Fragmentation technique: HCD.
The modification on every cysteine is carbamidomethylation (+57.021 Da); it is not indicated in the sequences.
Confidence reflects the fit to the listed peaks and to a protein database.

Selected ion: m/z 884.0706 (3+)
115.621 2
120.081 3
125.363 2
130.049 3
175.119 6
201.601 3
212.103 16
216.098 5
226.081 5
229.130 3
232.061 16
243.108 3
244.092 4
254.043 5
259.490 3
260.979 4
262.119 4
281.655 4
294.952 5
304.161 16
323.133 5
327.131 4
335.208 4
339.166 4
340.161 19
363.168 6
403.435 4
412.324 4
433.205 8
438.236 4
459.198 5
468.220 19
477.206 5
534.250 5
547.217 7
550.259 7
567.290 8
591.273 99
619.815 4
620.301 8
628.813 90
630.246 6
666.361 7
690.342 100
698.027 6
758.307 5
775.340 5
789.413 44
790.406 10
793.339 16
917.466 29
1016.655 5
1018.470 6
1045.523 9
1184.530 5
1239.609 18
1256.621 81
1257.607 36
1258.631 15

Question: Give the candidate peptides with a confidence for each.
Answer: QSFNSTQQNETEPNQQVVGTEER
Confidence: very high, 99%

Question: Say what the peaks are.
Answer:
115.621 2 ?
120.081 3 imm. F
125.363 2 ?
130.049 3 ?
175.119 6 y1
201.601 3 ?
212.103 16 internal PN
216.098 5 b2
226.081 5 internal NE-H2O
229.130 3 ?
232.061 16 ?
243.108 3 internal QN
244.092 4 internal NE
254.043 5 ?
259.490 3 ?
260.979 4 ?
262.119 4 internal FN
281.655 4 ?
294.952 5 ?
304.161 16 y2
323.133 5 ?
327.131 4 ?
335.208 4 ?
339.166 4 ?
340.161 19 internal PNQ
363.168 6 b3
403.435 4 ?
412.324 4 ?
433.205 8 y3
438.236 4 ?
459.198 5 b4-H2O
468.220 19 internal PNQQ
477.206 5 b4
534.250 5 y4
547.217 7 b5-NH3
550.259 7 ?
567.290 8 internal PNQQV
591.273 99 y5
619.815 4 y11-H2O++
620.301 8 y11-NH3++
628.813 90 y11++
630.246 6 ?
666.361 7 internal PNQQVV
690.342 100 y6
698.027 6 ?
758.307 5 ?
775.340 5 b7-H2O
789.413 44 y7
790.406 10 ?
793.339 16 b7
917.466 29 y8
1016.655 5 ?
1018.470 6 ?
1045.523 9 y9
1184.530 5 ?
1239.609 18 y11-NH3
1256.621 81 y11
1257.607 36 ?
1258.631 15 ?

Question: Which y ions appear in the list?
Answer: y1, y2, y3, y4, y5, y6, y7, y8, y9 and y11.

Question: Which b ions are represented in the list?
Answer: b2, b3, b4 and b7.

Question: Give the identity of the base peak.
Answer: m/z 690.342 is assigned as y6, that is, the last 6 residues (VGTEER), charge 1+.

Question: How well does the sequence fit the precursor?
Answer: Against the calculated m/z of 884.0707, the error is -0.1 ppm.